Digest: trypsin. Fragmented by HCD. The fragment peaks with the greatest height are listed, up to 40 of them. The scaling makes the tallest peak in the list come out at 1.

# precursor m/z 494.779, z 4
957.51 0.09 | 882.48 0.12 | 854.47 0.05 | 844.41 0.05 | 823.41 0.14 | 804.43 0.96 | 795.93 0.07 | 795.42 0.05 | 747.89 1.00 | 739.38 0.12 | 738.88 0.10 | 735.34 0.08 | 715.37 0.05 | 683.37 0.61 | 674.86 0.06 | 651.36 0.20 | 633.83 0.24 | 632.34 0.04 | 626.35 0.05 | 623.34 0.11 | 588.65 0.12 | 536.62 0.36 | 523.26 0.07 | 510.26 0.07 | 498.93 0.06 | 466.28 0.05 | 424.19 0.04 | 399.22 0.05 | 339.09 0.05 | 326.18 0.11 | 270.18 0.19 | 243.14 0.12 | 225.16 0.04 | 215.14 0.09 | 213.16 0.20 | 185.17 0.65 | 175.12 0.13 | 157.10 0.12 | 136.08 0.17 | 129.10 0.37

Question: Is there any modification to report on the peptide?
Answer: Modifications to report: none.

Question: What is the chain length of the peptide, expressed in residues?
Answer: Length: 18 residues.

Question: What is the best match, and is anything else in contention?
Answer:
1. VLGVLEVSRSIGDGQYKR - 0.99

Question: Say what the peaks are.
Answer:
- y1, 175.12
- y3, 466.28
- y5, 651.36
- y5²⁺, 326.18
- y7, 823.41
- y11²⁺, 633.83
- y12²⁺, 683.37
- y13²⁺, 747.89
- y13³⁺, 498.93
- y14²⁺, 804.43
- y14³⁺, 536.62
- y16²⁺, 882.48
- y16³⁺, 588.65
- y17³⁺, 626.35
- b2, 213.16
- b3, 270.18
- y12-NH3²⁺, 674.86
- y13-H2O²⁺, 738.88
- y13-NH3²⁺, 739.38
- y14-H2O²⁺, 795.42
- y14-NH3²⁺, 795.93
- a2, 185.17
- GV-CO internal, 129.10
- GV internal, 157.10
- LE-CO internal, 215.14
- LE internal, 243.14
- GVLE internal, 399.22
- immonium Y, 136.08

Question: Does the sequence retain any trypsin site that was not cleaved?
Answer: No cut occurred after R9 and K17, so the count is 2.

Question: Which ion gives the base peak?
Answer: m/z 747.89 is assigned as y13²⁺, that is, the last 13 residues (EVSRSIGDGQYKR), charge 2+.

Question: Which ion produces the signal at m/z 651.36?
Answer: m/z 651.36 is labelled y5, which refers to the last 5 residues (GQYKR), charge 1+.